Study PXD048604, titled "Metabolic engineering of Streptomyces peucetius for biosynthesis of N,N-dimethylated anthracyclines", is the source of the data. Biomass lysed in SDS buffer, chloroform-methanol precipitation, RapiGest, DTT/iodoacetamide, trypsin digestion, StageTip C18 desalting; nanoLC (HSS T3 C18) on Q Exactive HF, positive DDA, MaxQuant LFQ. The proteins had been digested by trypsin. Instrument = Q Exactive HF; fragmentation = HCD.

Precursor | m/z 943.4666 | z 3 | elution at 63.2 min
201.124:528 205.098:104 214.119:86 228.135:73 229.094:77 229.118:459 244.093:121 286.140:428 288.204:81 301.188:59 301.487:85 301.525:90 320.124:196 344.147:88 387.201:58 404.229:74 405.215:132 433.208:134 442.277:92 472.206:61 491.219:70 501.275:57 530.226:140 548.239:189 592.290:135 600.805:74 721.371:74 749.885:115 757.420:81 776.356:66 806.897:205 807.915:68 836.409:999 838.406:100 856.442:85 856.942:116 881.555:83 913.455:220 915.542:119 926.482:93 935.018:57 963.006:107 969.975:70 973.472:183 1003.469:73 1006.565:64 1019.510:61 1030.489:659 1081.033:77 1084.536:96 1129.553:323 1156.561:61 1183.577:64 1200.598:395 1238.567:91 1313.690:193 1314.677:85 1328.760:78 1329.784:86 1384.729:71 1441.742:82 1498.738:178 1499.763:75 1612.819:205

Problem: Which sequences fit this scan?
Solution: DLGFDLDQVNVNGGAIAVGHPFGMTGAR
Confidence: very high, 99%

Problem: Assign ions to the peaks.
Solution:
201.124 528 a2
205.098 104 internal GF
214.119 86 internal VN
228.135 73 internal QV
229.094 77 internal NGG
229.118 459 b2
244.093 121 internal DQ
286.140 428 b3
288.204 81 none
301.188 59 none
301.487 85 none
301.525 90 none
320.124 196 internal GFD
344.147 88 internal DLD
387.201 58 y4-NH3
404.229 74 y4
405.215 132 a4
433.208 134 b4
442.277 92 none
472.206 61 internal DLDQ
491.219 70 internal FDLD
501.275 57 none
530.226 140 b5-H2O
548.239 189 b5
592.290 135 y6
600.805 74 y12²⁺
721.371 74 y15²⁺
749.885 115 y16²⁺
757.420 81 none
776.356 66 b7
806.897 205 y17²⁺
807.915 68 none
836.409 999 y8
838.406 100 none
856.442 85 y18²⁺
856.942 116 y18²⁺ M+1
881.555 83 none
913.455 220 y19²⁺
915.542 119 none
926.482 93 none
935.018 57 none
963.006 107 y20²⁺
969.975 70 none
973.472 183 y9
1003.469 73 b9
1006.565 64 none
1019.510 61 none
1030.489 659 y10
1081.033 77 none
1084.536 96 y22²⁺
1129.553 323 y11
1156.561 61 none
1183.577 64 y12-NH3
1200.598 395 y12
1238.567 91 none
1313.690 193 y13
1314.677 85 none
1328.760 78 none
1329.784 86 none
1384.729 71 y14
1441.742 82 y15
1498.738 178 y16
1499.763 75 none
1612.819 205 y17

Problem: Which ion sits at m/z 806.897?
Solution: The signal at m/z 806.897 is annotated y17²⁺: the last 17 residues (NGGAIAVGHPFGMTGAR), charge 2+.